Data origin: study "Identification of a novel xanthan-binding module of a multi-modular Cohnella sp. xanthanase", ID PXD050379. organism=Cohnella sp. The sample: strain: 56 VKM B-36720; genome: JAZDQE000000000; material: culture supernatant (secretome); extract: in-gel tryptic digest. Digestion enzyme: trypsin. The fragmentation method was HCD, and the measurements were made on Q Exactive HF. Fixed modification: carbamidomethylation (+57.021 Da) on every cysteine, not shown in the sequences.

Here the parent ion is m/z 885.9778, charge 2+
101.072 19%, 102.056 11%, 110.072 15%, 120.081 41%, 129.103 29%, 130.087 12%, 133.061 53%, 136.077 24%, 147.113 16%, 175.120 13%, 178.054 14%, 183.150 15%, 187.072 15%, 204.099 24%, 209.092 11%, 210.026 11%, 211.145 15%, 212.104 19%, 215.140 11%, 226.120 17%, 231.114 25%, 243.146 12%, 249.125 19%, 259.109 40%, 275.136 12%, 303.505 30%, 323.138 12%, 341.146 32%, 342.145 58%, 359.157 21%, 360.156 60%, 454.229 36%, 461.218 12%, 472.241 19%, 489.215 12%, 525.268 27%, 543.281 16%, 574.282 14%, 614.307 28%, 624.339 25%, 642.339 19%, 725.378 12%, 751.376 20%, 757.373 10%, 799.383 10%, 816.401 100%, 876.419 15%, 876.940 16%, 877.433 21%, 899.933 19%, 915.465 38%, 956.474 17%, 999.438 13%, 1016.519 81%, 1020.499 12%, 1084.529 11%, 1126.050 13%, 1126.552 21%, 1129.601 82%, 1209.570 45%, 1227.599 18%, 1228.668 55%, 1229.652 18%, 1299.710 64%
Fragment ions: 102.056 imm. E | 175.120 y(1) | 187.072 b(2) | 215.140 TI internal | 341.146 b(4)-H2O | 359.157 b(4) | 454.229 b(5)-H2O | 472.241 b(5) | 525.268 b(6)-H2O | 543.281 b(6) | 624.339 b(7)-H2O | 642.339 b(7) | 799.383 y(7)-NH3 | 816.401 y(7) | 915.465 y(8) | 1016.519 y(9) | 1129.601 y(10) | 1228.668 y(11) | 1299.710 y(12)
Candidates:
* ADATIAVITVPWAEASR 99%
Modifications: none | Calculated monoisotopic mass: 1769.9312 Da | Precursor mass error: +5.6 ppm | Cleavages seen: 9 of 16 | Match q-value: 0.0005 | From protein: Glucose-1-phosphate adenylyltransferase (glgC, A0ABT6TEQ3)